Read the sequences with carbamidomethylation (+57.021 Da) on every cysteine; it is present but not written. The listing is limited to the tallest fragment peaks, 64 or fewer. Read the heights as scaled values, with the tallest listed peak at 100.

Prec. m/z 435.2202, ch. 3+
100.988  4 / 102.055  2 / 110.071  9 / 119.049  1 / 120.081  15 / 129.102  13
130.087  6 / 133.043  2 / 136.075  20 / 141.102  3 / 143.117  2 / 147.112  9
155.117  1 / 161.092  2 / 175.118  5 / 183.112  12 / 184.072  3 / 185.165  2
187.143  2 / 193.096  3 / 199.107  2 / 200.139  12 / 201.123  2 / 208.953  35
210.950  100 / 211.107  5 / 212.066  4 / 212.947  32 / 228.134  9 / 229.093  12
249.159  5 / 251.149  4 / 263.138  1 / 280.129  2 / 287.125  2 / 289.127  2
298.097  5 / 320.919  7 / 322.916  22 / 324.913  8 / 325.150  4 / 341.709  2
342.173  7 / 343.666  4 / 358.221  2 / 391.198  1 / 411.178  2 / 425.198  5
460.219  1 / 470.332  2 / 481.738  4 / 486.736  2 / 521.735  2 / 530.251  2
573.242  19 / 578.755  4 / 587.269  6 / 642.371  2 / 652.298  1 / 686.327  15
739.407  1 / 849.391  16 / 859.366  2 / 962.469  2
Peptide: LNNLYLHCEK
How sure: confident
Also possible: none found
Elemental formula: C57H90N16O17S | Matched intensity: 35% | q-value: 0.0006 | Taxon: Dictyostelium discoideum | Neutral mass: 1302.639 Da | Residues the ladder does not order: L1-N2, H7-E9
Ion assignments: 102.055 -> imm E, 110.071 -> imm H, 129.102 -> y1-H2O, 130.087 -> y1-NH3, 133.043 -> imm C(cam), 136.075 -> imm Y, 147.112 -> y1, 200.139 -> a2, 211.107 -> b2-NH3, 228.134 -> b2, 287.125 -> y4++, 325.150 -> b3-NH3, 342.173 -> b3, 343.666 -> y5++, 391.198 -> int NLY, 411.178 -> int LHC, 425.198 -> y6++, 481.738 -> y7++, 530.251 -> y8-NH3++, 573.242 -> y4, 587.269 -> y9-NH3++, 686.327 -> y5, 849.391 -> y6, 962.469 -> y7

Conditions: The study covers Dictyostelium discoideum and Salmonella enterica subsp. enterica serovar Typhimurium str. 14028S. Conditions of this sample: fraction: gel slice 2. The enzyme used for digestion was trypsin. Note that the data were acquired on Q Exactive with HCD fragmentation.